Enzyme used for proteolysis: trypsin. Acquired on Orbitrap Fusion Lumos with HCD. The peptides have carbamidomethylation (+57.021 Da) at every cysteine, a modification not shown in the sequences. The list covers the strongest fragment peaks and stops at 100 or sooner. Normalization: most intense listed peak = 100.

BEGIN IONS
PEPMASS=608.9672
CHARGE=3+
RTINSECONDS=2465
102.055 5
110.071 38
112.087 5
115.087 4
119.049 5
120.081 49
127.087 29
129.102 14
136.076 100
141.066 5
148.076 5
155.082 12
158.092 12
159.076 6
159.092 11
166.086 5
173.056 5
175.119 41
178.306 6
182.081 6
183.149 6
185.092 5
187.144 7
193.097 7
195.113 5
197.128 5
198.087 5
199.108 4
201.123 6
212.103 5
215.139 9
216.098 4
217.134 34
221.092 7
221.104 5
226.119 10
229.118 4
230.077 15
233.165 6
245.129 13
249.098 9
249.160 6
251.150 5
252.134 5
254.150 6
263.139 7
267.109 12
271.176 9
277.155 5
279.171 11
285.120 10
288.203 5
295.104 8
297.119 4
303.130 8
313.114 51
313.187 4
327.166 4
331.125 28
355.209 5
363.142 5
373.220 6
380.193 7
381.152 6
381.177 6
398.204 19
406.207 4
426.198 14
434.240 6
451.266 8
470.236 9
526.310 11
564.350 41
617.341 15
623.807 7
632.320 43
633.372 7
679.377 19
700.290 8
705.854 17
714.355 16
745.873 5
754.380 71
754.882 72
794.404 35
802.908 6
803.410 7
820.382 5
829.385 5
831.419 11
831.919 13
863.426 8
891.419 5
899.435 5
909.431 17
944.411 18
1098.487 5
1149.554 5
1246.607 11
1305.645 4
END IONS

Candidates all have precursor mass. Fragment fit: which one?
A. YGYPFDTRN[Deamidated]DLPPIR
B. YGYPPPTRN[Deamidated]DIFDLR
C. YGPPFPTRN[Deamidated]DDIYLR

C

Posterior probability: 99%
Fragment ions: y1 = 175.12 | y2 = 288.20 | y3 = 451.27 | y4 = 564.35 | y5 = 679.38 | y6 = 794.40 | y7 = 909.43 | y10++ = 632.32 | y11++ = 705.85 | y12++ = 754.38 | y13++ = 802.91 | y14++ = 831.42 | b2 = 221.09 | y1-NH3 = 158.09 | y2-NH3 = 271.18 | y3-NH3 = 434.24 | y7-H2O = 891.42 | y9-NH3 = 1149.55 | y10-NH3 = 1246.61 | y10-NH3++ = 623.81 | y12-NH3++ = 745.87 | b8-NH3 = 899.44 | a2 = 193.10 | GP-CO internal = 127.09 | GP internal = 155.08 | PP internal = 195.11 | PT internal = 199.11 | DI-CO internal = 201.12 | PF-CO internal = 217.13 | DI internal = 229.12 | PF internal = 245.13 | IY-CO internal = 249.16 | GPP internal = 252.13 | IY internal = 277.16 | PTR internal = 355.21 | PTRN[Deamidated] internal = 470.24 | PTRN[Deamidated]DD internal = 700.29 | PFPTRN[Deamidated] internal = 714.36 | immonium R-NH3 = 112.09 | immonium F = 120.08 | immonium Y = 136.08 | y12++ M+1 = 754.88 | y13++ M+1 = 803.41 | y14++ M+1 = 831.92